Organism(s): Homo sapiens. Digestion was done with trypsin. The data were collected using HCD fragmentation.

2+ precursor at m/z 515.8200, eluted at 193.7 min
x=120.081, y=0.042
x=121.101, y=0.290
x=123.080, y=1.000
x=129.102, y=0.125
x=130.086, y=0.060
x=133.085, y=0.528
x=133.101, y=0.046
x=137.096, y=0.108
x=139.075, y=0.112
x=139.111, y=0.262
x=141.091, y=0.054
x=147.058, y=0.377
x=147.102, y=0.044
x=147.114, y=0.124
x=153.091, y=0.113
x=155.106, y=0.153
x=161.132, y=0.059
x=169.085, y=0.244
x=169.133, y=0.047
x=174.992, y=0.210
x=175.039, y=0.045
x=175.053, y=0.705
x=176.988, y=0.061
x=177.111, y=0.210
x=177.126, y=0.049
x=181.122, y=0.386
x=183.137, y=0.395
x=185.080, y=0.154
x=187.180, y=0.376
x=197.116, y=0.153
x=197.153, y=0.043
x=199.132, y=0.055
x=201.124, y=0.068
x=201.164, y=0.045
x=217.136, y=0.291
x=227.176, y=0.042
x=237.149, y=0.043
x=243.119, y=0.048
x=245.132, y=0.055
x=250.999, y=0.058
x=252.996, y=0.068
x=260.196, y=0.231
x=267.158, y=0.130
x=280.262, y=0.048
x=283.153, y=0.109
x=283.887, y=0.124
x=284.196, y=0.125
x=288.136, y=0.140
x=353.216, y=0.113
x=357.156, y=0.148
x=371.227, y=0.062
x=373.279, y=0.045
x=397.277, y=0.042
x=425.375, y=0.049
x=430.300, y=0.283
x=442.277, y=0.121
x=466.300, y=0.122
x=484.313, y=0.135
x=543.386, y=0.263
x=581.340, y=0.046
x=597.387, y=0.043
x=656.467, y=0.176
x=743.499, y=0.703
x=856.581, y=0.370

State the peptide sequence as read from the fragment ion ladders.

The uncharged mass of the precursor at m/z 515.8200 (2+) is 1029.625 Da.

y ladder from the C-terminus, baseline water + proton = 19.018:
y1 147.114: +128.096 = K
y2 260.196: +113.082 = L/I
y3 373.279: +113.083 = L/I
y4 430.300: +57.021 = G
y5 543.386: +113.086 = L/I
y6 656.467: +113.081 = L/I
y7 743.499: +87.032 = S
y8 856.581: +113.082 = L/I
MH+ exceeds the last y ion by 174.05, corresponding to a mass that would fit S + S

b fragments, read from the N-terminus, starting with one proton (1.007):
b(n) 175.053: +174.046 = a mass that would fit S + S
b(n) 288.136: +113.083 = L/I

These singly charged ions give only part of the sequence: [174.046 Da]LSLLGLLK. Leu and Ile weigh the same, so both are written L.

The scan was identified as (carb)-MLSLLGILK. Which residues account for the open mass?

The gap of 174.046 is (carb)-M, calculated 174.046.
Calculated mass 1029.626 Da; observed 1029.625 Da.

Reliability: confident, 99%
Peak annotations: 129.102 (y(1)-H2O); 130.086 (y(1)-NH3); 147.058 (a(1)); 147.114 (y(1)); 175.053 (b(1)); 260.196 (y(2)); 284.196 (int(LLG)); 288.136 (b(2)); 357.156 (b(3)-H2O); 371.227 (int(SLLG)); 373.279 (y(3)); 397.277 (int(LLGI)); 430.300 (y(4)); 543.386 (y(5)); 656.467 (y(6)); 743.499 (y(7)); 856.581 (y(8))